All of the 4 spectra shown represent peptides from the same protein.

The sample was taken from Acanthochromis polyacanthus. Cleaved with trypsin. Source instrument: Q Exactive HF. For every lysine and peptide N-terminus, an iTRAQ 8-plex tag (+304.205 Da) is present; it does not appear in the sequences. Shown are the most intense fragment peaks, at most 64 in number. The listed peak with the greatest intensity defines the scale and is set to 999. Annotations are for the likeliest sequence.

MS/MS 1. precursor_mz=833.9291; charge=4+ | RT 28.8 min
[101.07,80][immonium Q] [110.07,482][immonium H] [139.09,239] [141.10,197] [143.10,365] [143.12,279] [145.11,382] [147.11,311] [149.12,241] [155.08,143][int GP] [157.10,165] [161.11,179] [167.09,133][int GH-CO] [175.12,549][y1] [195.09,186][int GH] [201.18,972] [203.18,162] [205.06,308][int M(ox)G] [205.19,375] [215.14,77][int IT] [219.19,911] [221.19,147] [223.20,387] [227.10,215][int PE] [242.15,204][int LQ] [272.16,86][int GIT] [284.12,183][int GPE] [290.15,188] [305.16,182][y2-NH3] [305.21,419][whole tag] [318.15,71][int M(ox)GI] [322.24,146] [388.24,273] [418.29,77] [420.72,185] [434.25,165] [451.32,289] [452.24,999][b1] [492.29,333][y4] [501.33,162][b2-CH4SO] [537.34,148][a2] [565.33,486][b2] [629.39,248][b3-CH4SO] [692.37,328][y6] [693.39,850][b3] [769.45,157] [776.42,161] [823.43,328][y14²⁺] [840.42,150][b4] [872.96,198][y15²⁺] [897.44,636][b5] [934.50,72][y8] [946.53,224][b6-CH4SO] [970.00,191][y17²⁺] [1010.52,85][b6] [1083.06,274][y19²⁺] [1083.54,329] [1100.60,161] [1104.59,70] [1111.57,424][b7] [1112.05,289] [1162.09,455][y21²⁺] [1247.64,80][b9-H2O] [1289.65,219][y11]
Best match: M(ox)LQM(ox)GITGPEGHVLSRPEELEAEAVFR
Certainty: near certain, 99%

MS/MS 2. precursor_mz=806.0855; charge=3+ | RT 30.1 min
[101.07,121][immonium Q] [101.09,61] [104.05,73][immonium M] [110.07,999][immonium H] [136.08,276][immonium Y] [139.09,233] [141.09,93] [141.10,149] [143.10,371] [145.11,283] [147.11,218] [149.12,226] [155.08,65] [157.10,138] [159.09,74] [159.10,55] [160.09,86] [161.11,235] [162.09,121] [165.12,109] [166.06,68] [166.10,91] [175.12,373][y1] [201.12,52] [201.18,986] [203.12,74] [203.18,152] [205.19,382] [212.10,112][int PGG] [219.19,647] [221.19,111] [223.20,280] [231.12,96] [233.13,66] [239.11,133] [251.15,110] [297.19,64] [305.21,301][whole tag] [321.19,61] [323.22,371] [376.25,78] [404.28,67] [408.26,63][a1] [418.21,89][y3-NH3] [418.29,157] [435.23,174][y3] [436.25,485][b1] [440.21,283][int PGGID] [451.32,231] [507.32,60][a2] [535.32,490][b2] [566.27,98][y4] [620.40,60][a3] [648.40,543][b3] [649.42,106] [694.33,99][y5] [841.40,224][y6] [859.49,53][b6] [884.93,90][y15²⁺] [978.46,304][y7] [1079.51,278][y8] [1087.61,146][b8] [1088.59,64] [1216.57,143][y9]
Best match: MVIPGGIDIHTHFQMPYR
Certainty: near certain, 99%

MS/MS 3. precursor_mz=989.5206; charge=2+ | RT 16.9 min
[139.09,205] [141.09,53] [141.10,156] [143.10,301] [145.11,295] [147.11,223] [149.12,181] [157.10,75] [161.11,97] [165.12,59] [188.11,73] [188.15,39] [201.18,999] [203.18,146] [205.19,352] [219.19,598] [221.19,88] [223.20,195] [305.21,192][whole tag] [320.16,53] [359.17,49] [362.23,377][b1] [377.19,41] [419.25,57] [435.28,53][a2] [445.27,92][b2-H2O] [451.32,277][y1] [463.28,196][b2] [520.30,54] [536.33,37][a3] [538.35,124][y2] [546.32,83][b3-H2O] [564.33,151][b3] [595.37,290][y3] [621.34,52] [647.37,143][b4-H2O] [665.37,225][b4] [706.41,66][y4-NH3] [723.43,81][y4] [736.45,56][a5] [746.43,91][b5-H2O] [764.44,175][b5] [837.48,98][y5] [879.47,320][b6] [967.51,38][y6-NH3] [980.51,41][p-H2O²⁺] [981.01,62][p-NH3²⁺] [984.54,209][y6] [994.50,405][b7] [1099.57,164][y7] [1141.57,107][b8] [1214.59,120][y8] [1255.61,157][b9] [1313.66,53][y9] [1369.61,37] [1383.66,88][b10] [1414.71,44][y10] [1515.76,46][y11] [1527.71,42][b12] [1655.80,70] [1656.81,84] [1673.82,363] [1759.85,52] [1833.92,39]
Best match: GTTTVDDFNQGSK
Certainty: near certain, 99%

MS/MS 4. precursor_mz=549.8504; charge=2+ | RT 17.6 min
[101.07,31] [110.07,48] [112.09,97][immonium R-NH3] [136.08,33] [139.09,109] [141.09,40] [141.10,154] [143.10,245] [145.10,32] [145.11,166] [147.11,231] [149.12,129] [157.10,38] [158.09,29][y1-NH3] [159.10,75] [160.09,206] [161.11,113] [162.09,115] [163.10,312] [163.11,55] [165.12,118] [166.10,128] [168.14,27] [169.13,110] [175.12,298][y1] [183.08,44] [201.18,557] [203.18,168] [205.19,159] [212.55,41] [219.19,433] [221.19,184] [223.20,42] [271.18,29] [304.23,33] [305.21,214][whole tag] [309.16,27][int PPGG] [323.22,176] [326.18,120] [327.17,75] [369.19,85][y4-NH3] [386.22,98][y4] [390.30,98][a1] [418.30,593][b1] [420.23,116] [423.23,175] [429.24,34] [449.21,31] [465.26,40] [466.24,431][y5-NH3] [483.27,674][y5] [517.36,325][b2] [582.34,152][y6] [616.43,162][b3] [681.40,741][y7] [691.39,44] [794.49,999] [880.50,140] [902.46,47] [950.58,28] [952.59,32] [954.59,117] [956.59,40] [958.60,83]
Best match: IVVPPGGR
Certainty: near certain, 99%

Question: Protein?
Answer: Dihydropyrimidinase like 3 (A0A3Q1GHY4).

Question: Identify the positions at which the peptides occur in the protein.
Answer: MVIPGGIDIHTHFQMPYR (64-81), GTTTVDDFNQGSK (82-94), MLQMGITGPEGHVLSRPEELEAEAVFR (212-238), IVVPPGGR (561-568).

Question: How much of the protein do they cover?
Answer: Residue count: 66 covered of 575 total (11%).